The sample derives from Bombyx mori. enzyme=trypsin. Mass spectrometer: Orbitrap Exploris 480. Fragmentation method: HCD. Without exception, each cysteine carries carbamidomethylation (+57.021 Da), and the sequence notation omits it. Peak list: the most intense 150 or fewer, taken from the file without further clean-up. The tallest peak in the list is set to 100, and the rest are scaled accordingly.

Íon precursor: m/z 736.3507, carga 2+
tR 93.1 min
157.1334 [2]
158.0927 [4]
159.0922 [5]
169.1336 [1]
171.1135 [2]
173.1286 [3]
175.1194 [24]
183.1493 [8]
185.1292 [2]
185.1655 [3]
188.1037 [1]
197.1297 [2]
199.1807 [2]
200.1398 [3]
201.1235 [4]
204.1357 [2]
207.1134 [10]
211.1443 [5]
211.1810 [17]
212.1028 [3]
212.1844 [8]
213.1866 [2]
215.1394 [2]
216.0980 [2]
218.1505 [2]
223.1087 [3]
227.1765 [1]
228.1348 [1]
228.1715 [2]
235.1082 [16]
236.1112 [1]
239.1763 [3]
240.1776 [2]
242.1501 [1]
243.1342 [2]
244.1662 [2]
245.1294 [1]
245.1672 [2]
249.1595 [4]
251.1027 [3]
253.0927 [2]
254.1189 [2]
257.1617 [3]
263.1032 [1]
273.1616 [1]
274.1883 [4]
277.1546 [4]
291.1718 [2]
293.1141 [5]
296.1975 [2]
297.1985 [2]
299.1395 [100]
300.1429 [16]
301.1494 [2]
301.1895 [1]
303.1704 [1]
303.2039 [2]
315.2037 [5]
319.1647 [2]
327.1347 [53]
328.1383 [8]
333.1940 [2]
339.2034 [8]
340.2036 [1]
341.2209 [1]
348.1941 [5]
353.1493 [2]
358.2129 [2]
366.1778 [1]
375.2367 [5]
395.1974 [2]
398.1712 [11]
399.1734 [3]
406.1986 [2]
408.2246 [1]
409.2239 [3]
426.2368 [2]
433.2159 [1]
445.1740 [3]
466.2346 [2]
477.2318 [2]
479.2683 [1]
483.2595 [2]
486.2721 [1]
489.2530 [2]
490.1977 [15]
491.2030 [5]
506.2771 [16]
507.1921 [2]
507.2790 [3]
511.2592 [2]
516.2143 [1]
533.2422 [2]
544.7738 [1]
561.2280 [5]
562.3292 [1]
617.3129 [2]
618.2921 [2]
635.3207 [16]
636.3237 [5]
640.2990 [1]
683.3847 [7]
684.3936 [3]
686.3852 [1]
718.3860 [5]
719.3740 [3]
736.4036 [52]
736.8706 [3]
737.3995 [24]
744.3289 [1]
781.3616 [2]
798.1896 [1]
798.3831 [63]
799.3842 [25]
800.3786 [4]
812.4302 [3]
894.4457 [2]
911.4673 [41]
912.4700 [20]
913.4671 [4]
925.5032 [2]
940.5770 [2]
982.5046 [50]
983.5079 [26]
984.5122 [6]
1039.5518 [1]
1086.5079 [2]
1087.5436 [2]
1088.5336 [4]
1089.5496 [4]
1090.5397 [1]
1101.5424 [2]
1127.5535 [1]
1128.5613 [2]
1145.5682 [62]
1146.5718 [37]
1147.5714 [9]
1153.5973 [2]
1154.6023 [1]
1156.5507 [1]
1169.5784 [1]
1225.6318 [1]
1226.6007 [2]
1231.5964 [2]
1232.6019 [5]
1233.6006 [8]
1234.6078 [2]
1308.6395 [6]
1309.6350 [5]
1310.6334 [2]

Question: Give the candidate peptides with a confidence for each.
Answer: YYYAIYEMTVR [99%]

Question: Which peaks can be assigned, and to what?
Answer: 175.1194 (y1) | 274.1883 (y2) | 375.2367 (y3) | 506.2771 (y4) | 635.3207 (y5) | 798.3831 (y6) | 911.4673 (y7) | 982.5046 (y8) | 1145.5682 (y9) | 1308.6395 (y10) | 327.1347 (b2) | 490.1977 (b3) | 158.0927 (y1-NH3) | 257.1617 (y2-NH3) | 358.2129 (y3-NH3) | 489.2530 (y4-NH3) | 617.3129 (y5-H2O) | 618.2921 (y5-NH3) | 781.3616 (y6-NH3) | 894.4457 (y7-NH3) | 1127.5535 (y9-H2O) | 299.1395 (a2) | 157.1334 (internal AI-CO) | 173.1286 (internal TV-CO) | 185.1292 (internal AI) | 201.1235 (internal TV) | 207.1134 (internal YA-CO) | 235.1082 (internal YA) | 249.1595 (internal IY-CO) | 277.1546 (internal IY) | 293.1141 (internal YE) | 348.1941 (internal YAI) | 398.1712 (internal YYA) | 406.1986 (internal IYE) | 477.2318 (internal AIYE) | 511.2592 (internal YYAI) | 236.1112 (internal YA 13C) | 300.1429 (a2 13C) | 301.1494 (a2 13C2) | 328.1383 (b2 13C) | 399.1734 (internal YYA 13C) | 491.2030 (b3 13C) | 507.2790 (y4 13C) | 636.3237 (y5 13C) | 799.3842 (y6 13C) | 912.4700 (y7 13C) | 913.4671 (y7 13C2) | 983.5079 (y8 13C) | 984.5122 (y8 13C2) | 1128.5613 (y9-H2O 13C) | 1146.5718 (y9 13C) | 1147.5714 (y9 13C2) | 1309.6350 (y10 13C) | 1310.6334 (y10 13C2)